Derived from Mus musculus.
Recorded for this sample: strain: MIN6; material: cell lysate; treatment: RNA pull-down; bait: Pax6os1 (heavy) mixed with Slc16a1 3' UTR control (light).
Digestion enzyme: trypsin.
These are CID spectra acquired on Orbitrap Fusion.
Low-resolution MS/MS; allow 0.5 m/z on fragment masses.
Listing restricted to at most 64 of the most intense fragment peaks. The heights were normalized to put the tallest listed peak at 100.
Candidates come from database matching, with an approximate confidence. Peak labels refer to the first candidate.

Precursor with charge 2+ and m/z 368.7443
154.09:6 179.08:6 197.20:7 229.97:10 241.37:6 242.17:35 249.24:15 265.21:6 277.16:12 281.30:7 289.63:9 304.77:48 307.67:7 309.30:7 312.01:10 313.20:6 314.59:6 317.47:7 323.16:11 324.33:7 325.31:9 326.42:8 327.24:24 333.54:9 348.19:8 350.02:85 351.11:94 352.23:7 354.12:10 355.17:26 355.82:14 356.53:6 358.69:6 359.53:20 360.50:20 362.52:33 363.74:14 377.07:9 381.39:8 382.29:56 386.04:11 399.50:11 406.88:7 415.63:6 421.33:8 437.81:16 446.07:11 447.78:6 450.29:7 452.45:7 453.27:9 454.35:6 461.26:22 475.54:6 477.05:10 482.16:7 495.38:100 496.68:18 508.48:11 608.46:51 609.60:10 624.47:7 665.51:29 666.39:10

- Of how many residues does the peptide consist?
  8 residues.

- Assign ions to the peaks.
  242.17 -> b3, 304.77 -> y6²⁺, 325.31 -> y3, 327.24 -> a4, 355.17 -> b4, 382.29 -> y4, 495.38 -> y5, 608.46 -> y6, 609.60 -> y6 M+1, 665.51 -> y7, 666.39 -> y7 M+1

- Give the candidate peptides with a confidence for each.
  AGLIGGIK(+8)
P(correct): 99%

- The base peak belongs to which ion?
  m/z 495.38 is labelled y5, which refers to the last 5 residues (IGGIK), charge 1+.

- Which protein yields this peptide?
  Aromatic-L-amino-acid decarboxylase (Ddc, O88533), residues 198 to 205.

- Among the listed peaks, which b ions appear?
  b3 and b4.